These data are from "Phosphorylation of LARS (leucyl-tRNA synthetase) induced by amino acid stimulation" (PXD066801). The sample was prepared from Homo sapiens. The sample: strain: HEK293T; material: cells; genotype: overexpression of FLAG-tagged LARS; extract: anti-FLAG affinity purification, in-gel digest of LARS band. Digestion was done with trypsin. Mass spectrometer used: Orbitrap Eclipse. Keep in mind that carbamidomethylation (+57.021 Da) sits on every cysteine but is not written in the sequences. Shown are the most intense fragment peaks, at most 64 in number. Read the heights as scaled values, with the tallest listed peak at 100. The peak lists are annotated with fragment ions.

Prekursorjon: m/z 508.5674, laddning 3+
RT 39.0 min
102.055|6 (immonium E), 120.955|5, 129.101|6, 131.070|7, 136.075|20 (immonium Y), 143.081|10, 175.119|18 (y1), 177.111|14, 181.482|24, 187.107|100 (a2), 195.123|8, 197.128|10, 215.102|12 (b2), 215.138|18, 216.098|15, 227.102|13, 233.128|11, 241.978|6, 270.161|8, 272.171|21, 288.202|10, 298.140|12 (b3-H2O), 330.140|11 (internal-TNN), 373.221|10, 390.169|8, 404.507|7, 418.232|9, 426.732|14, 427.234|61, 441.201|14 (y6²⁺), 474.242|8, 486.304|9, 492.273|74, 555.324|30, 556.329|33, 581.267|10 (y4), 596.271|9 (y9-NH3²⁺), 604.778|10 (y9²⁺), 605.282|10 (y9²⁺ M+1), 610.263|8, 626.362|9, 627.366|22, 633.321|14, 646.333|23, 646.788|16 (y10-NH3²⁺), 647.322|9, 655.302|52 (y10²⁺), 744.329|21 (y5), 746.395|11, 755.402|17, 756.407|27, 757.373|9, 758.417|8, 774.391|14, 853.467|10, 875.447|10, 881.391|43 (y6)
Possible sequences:
- DVTNNVHYENYR, 0.99
Error: +0.2 ppm | Intensity explained: 36% | Backbone bonds with an ion: 6 of 11 | From protein: Septin-7 (SEPTIN7, Q16181) | Location: 299-310 | Species: Homo sapiens | Order taken from the database: D1-V2, N4-V6, E9-Y11
Further peaks fit a co-eluting peptide: ELQCLTPR [z=2] - y2 272.171, y3 373.221, y4 486.304, y5 646.333, y6 774.391